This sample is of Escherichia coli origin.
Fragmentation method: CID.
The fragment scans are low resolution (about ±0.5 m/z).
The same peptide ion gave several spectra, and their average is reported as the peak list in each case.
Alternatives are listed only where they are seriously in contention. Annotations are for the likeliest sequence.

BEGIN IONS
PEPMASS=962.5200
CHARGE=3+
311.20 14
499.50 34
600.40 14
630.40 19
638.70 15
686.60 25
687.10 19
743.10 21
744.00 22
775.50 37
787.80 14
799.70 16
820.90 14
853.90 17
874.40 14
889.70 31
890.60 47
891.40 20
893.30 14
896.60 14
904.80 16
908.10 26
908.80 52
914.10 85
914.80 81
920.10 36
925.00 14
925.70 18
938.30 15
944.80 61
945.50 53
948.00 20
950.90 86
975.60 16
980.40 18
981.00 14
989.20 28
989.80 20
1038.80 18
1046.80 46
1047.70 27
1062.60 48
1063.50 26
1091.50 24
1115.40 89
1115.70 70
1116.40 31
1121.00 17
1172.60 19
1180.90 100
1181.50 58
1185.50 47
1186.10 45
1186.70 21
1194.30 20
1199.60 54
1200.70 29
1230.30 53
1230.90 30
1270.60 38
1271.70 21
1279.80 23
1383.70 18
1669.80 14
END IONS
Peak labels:
* 499.50 = y4
* 775.50 = y6 +FE
* 874.40 = y7 +V
* 975.60 = y8 +T
* 1062.60 = y9 +S
* 1199.60 = y10 +H
* 600.40 = y10^2
* 1270.60 = y11 +A
* 1383.70 = y12 +I
* 889.70 = y16^2
* 925.00 = y17^2 +A
* 989.20 = y18^2 +Q
* 1046.80 = y19^2 +D
* 1115.40 = y20^2 +H
* 744.00 = y20^3
* 1180.90 = y21^2 +M
* 787.80 = y21^3
* 1230.30 = y22^2 +V
* 1279.80 = y23^2 +V
* 920.10 = y25^3 +AQ
* 638.70 = b12^2
* 1194.30 = b22^2
* 311.20 = b3-NH3
* 1091.50 = b10-NH3
* 686.60 = b13-H2O^2
* 743.10 = b14-H2O^2
* 799.70 = b15-H2O^2
* 1063.50 = y9 isotope
* 1200.70 = y10 isotope
* 1271.70 = y11 isotope
What it could be:
1. QAQVVMHDQAPALIIAHSTVFEPVRK [confident, 99%]
Modifications: none; Theoretical neutral mass: 2884.5382 Da; From protein: Dipeptide-binding protein (dppA, P23847); Position in protein: 489-514; Order taken from the database: A2-Q3, P11-A12, F21-E22, P23-K26